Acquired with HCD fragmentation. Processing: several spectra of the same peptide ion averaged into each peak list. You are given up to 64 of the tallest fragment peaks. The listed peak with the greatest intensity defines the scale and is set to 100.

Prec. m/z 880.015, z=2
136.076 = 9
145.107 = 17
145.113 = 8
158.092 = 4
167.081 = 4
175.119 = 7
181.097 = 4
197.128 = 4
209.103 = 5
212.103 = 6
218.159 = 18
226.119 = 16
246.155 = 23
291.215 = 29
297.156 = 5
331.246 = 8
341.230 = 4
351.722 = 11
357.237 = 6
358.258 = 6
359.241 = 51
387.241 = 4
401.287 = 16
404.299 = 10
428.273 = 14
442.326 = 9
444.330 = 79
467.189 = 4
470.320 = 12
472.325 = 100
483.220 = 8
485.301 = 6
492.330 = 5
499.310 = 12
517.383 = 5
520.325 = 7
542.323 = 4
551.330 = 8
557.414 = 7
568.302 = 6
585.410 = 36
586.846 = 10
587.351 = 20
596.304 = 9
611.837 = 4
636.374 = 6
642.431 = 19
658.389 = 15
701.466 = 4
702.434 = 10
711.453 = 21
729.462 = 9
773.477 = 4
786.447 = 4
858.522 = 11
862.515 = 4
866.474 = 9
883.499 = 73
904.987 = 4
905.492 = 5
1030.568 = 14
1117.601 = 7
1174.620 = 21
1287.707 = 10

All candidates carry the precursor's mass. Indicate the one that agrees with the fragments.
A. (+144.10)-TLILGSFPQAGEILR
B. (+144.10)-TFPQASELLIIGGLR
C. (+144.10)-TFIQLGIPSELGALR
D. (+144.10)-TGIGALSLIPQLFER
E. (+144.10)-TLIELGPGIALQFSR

Choice A, (+144.10)-TLILGSFPQAGEILR. b and y ion matches: 16 for A, 3 for B, 4 for C, 2 for D and 5 for E.

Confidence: 99%
Labelled peaks: 175.119 y1, 401.287 y3, 587.351 y5, 658.389 y6, 786.447 y7, 883.499 y8, 1030.568 y9, 1117.601 y10, 1174.620 y11, 1287.707 y12, 246.155 b1, 359.241 b2, 472.325 b3, 585.410 b4, 642.431 b5, 729.462 b6, 158.092 y1-NH3, 866.474 y8-NH3, 341.230 b2-H2O, 711.453 b6-H2O, 858.522 b7-H2O, 331.246 a2, 444.330 a3, 557.414 a4, 701.466 a6, 226.119 int. PQ, 297.156 int. PQA, 483.220 int. PQAGE, 596.304 int. PQAGEI, 145.107 whole tag